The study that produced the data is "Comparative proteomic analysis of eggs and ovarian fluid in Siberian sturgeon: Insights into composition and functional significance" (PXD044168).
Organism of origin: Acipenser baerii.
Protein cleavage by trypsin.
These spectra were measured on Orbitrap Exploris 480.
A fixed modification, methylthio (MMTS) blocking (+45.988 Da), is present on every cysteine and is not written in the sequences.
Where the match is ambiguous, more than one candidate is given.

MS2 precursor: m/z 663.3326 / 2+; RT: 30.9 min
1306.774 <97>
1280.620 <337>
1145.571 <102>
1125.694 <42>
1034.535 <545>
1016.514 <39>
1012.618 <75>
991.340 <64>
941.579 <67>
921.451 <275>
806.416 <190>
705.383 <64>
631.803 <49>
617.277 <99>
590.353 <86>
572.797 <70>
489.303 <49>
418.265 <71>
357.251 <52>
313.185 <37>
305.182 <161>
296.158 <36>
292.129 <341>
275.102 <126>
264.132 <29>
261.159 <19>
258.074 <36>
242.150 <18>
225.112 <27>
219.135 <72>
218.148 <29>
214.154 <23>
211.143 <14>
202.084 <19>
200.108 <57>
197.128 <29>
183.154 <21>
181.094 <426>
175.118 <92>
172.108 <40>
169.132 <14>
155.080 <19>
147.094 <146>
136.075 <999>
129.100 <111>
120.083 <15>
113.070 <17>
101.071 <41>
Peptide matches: {"YQLDTDTAISAK": 0.99}
Modified residues: none
Monoisotopic mass: 1324.6511 Da
Precursor mass error: -0.3 ppm
From protein: Non-selective voltage-gated ion channel VDAC3 (vdac2, A0AAD8CS14)
Residues the ladder does not order: Y1-Q2, D4-T5, A11-K12
Identified fragments:
218.148 → y2
305.182 → y3
418.265 → y4
489.303 → y5
590.353 → y6
705.383 → y7
921.451 → y9
1034.535 → y10
292.129 → b2
129.100 → y1-H2O
1145.571 → y11-NH3
572.797 → y11-H2O²⁺
275.102 → b2-NH3
264.132 → a2
214.154 → internal QL-CO
242.150 → internal QL
101.071 → Q immonium
136.075 → Y immonium